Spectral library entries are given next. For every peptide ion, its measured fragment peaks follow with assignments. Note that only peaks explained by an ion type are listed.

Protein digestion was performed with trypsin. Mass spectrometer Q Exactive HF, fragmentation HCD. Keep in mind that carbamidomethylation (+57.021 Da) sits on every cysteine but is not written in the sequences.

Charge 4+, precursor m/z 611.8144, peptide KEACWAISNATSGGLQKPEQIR
159.092(26) = immonium W, 175.119(17) = y1+, 202.082(30) = int SGG, 240.134(13) = b2-H2O+
273.120(13) = int SNA, 338.149(13) = b5++, 373.668(23) = b6++, 418.155(11) = int ACW
489.213(14) = b4+, 534.813(11) = y9++, 563.323(38) = y10++, 566.268(14) = b10++
606.839(92) = y11++, 642.359(97) = y5+, 657.362(97) = y12++, 675.293(30) = b5+
692.881(43) = y13++, 740.897(12) = y14-H2O++, 746.329(100) = b6+, 749.901(36) = y14++
770.451(33) = y6+, 784.412(18) = y15-H2O++, 784.908(44) = y15-NH3++, 793.418(63) = y15++
841.451(10) = y16-NH3++, 849.961(16) = y16++, 859.412(47) = b7+, 898.509(23) = y7+
946.445(12) = b8+
Estimated probability: 99%

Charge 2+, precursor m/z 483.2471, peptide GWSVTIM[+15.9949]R
158.092(4) = y1-NH3+, 159.092(10) = immonium W, 159.113(13) = int SV-CO, 173.128(4) = int VT-CO
175.119(24) = y1+, 187.107(4) = int SV, 201.123(5) = int VT, 216.113(79) = a2+
226.097(4) = b2-H2O+, 244.108(66) = b2+, 305.128(4) = y2-NH3+, 313.129(19) = b3-H2O+
322.153(6) = y2+, 331.140(10) = b3+, 352.692(19) = y6-H2O++, 371.240(6) = y3-CH4SO+
435.240(11) = y3+, 472.288(33) = y4-CH4SO+, 536.287(52) = y4+, 571.357(24) = y5-CH4SO+
635.354(25) = y5+, 658.389(97) = y6-CH4SO+, 722.386(100) = y6+
Estimated probability: 99%

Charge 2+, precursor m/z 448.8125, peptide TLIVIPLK
183.149(4) = int IP-CO, 185.165(5) = int IV-CO, 187.144(100) = a2+, 199.180(3) = int LI-CO
211.144(5) = int IP, 213.160(8) = int IV, 215.139(29) = b2+, 227.175(2) = int LI
260.196(3) = y2+, 310.212(2) = b3-H2O+, 324.228(1) = int IPL, 326.242(2) = int LIV
328.223(2) = b3+, 339.239(2) = y3-H2O+, 357.249(65) = y3+, 423.298(1) = int IVIP
427.293(1) = b4+, 470.334(14) = y4+, 569.402(18) = y5+, 682.486(40) = y6+
795.568(2) = y7+
Estimated probability: 99%

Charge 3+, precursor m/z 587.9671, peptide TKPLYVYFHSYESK
183.149(100) = int PL-CO, 211.144(82) = int PL, 212.139(28) = b2-H2O+, 216.134(6) = y2-H2O+
230.150(67) = b2+, 234.145(54) = y2+, 235.145(17) = int YV-CO, 263.139(8) = int YV
277.156(8) = int LY, 345.177(7) = y3-H2O+, 374.208(68) = int PLY, 473.277(23) = int PLYV
511.586(6) = y12+++, 526.250(11) = y4+, 530.738(8) = y8++, 580.273(5) = y9++
613.284(34) = y5+, 636.340(11) = int PLYVY, 661.806(17) = y10++, 718.347(8) = y11++
718.851(10) = y11++ iso1, 750.341(28) = y6+, 766.874(35) = y12++, 897.409(37) = y7+
1060.474(65) = y8+, 1159.540(35) = y9+, 1322.605(53) = y10+, 1435.680(11) = y11+
Estimated probability: 99%